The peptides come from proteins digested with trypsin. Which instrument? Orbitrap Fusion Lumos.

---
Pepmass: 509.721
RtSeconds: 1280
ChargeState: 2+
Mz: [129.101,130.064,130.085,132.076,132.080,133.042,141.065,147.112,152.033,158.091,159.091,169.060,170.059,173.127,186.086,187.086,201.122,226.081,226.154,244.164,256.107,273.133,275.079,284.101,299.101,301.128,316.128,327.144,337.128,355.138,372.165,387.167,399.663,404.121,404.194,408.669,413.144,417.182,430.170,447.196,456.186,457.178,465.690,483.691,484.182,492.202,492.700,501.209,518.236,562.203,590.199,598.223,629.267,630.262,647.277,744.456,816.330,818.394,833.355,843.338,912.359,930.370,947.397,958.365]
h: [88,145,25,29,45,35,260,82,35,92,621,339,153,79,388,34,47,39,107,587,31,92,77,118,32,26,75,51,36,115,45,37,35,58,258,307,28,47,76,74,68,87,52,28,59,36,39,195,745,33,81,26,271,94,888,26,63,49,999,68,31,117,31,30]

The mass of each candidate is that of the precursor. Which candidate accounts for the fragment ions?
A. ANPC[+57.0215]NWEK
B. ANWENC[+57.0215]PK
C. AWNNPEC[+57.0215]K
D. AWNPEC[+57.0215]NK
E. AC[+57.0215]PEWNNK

Choice B, ANWENC[+57.0215]PK. Match counts for b and y ions: 5 for A, 11 for B, 4 for C, 4 for D and 2 for E.

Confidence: 99%
Identified fragments: 129.101 = y1-H2O, 130.085 = y1-NH3, 133.042 = imm C(cam), 147.112 = y1, 158.091 = a2, 159.091 = imm W, 169.060 = b2-NH3, 186.086 = b2, 226.154 = y2-H2O, 244.164 = y2, 273.133 = internal NW-CO, 275.079 = internal NC[+57.0215], 301.128 = internal NW, 316.128 = internal WE, 355.138 = b3-NH3, 372.165 = b3, 387.167 = y3-NH3, 404.121 = internal ENC[+57.0215], 404.194 = y3, 408.669 = y6-NH3++, 417.182 = y6++, 430.170 = internal NWE, 465.690 = y7-NH3++, 484.182 = b4-NH3, 501.209 = b4, 518.236 = y4, 590.199 = internal WENC[+57.0215], 598.223 = b5-NH3, 629.267 = y5-H2O, 647.277 = y5, 816.330 = y6-NH3, 833.355 = y6, 930.370 = y7-NH3, 947.397 = y7